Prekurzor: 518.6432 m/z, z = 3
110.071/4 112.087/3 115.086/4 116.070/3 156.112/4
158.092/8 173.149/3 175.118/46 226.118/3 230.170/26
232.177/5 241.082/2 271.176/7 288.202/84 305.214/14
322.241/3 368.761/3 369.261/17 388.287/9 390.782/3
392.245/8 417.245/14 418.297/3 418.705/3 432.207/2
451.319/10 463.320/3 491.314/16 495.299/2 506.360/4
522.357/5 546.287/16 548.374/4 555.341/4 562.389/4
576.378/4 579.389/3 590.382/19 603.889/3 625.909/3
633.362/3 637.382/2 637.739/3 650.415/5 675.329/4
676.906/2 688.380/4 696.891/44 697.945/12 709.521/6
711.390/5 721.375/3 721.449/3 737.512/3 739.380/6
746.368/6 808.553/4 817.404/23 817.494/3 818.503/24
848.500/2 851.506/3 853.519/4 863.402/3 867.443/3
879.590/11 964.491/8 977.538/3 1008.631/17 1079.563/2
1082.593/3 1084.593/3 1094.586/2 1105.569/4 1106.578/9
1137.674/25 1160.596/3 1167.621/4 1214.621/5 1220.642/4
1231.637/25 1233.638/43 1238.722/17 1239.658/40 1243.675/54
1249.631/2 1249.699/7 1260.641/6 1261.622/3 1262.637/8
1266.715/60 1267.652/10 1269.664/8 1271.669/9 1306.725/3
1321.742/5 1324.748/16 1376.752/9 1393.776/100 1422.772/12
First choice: (tmtpro)-K(tmtpro)AAEEELR, 0.99
Elemental formula: C55[13C]14H118N14[15N]4O21 | Precursor mass error: +0.5 ppm | Cleavages seen: 7 of 7 | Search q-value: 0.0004 | Protein match: Sterile alpha motif domain-containing protein 9-like (Samd9l, Q69Z37) | Position in protein: 374-381 | Taxon: Mus musculus
Identified fragments:
| m/z | ion |
|---|---|
| 175.118 | y1 |
| 288.202 | y2 |
| 417.245 | y3 |
| 546.287 | y4 |
| 675.329 | y5 |
| 746.368 | y6 |
| 817.404 | y7 |
| 737.512 | b1 |
| 369.261 | b1++ |
| 808.553 | b2 |
| 879.590 | b3 |
| 1008.631 | b4 |
| 1137.674 | b5 |
| 1266.715 | b6 |
| 158.092 | y1-NH3 |
| 271.176 | y2-NH3 |
| 1249.699 | b6-NH3 |
| 709.521 | a1 |
| 1238.722 | a6 |
| 112.087 | imm(R-NH3) |
| 305.214 | tag ion |

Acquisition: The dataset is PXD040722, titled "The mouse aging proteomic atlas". The sample originates from Mus musculus. Sample conditions: strain: C57BL/6J; genotype: wild type; mixed in run: ages 6, 15, 24 and 30 months. Protein cleavage by trypsin. Analysis was carried out on Orbitrap Fusion Lumos.